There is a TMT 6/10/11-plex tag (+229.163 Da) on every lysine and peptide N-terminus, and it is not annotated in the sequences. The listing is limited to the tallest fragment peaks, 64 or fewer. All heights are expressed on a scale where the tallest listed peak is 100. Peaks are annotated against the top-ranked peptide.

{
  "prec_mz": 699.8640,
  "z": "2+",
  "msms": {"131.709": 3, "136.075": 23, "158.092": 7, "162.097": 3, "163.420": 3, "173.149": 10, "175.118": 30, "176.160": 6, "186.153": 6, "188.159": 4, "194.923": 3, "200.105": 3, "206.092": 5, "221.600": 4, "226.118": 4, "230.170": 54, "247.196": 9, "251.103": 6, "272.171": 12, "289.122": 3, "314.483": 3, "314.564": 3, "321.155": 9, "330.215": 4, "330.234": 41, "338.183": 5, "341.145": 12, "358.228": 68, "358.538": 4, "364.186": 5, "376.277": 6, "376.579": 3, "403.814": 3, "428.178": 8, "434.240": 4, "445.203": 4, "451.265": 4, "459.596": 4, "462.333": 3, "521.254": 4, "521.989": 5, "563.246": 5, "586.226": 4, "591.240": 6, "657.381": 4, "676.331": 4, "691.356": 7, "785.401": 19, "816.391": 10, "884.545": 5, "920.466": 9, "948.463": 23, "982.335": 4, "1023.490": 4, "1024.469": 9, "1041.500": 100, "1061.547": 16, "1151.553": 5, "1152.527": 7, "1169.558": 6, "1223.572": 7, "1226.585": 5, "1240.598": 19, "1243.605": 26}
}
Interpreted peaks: 136.075 is immonium Y; 158.092 is y1-17; 175.118 is y1; 226.118 is int(PQ); 230.170 is intact tag; 251.103 is int(SY); 321.155 is y2-17; 330.234 is a1; 338.183 is y2; 341.145 is int(PQD); 358.228 is b1; 364.186 is int(SYL); 428.178 is int(PQDS); 434.240 is y3-17; 451.265 is y3; 521.254 is y8^2+; 591.240 is int(PQDSY); 691.356 is precursor-17^2+; 785.401 is b5; 816.391 is y6; 920.466 is a6; 948.463 is b6; 1023.490 is y8-18; 1024.469 is y8-17; 1041.500 is y8; 1061.547 is b7
Possible peptides:
- QPQDSYLYR (0.99)
Modified residues: only the fixed ones; Chemical formula: C60[13C]4H96N15[15N]O19; Error: -0.6 ppm; Explained intensity: 69%; Bond coverage: 6 of 8; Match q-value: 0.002; Protein's organism: Canis lupus; Observed mass: 1397.713 Da

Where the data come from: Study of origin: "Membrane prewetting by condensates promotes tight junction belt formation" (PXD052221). Organism(s): Canis lupus familiaris. The digest was prepared with trypsin. Acquisition was done on Orbitrap Fusion Lumos.